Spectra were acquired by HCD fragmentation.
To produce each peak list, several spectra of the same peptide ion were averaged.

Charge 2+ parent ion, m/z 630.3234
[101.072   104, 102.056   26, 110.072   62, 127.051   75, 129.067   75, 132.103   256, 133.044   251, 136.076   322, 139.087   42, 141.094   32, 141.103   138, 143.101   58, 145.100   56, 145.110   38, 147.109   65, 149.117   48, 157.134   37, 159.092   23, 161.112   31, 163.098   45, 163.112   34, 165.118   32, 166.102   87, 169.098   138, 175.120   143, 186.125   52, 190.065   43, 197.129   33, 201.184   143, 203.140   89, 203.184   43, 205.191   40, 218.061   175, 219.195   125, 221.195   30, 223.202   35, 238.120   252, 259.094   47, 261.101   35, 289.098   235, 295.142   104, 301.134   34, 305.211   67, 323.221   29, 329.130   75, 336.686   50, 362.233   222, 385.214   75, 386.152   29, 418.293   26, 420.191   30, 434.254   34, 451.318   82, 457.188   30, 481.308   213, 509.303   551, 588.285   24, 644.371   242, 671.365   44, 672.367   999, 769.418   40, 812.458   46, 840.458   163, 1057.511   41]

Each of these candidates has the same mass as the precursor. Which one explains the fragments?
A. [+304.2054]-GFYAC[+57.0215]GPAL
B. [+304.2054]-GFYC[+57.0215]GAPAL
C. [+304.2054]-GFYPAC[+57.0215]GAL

Result: C, [+304.2054]-GFYPAC[+57.0215]GAL. Match counts for b and y ions: 7 for A, 7 for B and 10 for C.

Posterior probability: 0.99
Peaks accounted for: 672.367: b3, 509.303: b2, 136.076: imm(Y), 132.103: y1, 133.044: imm(C(cam)), 644.371: a3, 289.098: internal-AC[+57.0215]G, 362.233: b1, 481.308: a2, 218.061: internal-C[+57.0215]G, 840.458: b5, 169.098: internal-PA, 141.103: internal-PA-CO, 101.072: internal-GA-CO, 203.140: y2, 129.067: internal-GA, 329.130: internal-PAC[+57.0215], 305.211: cleaved tag, 812.458: a5, 190.065: internal-C[+57.0215]G-CO, 1057.511: b7, 769.418: b4, 457.188: internal-PAC[+57.0215]GA, 420.191: y4, 386.152: internal-PAC[+57.0215]G, 588.285: y6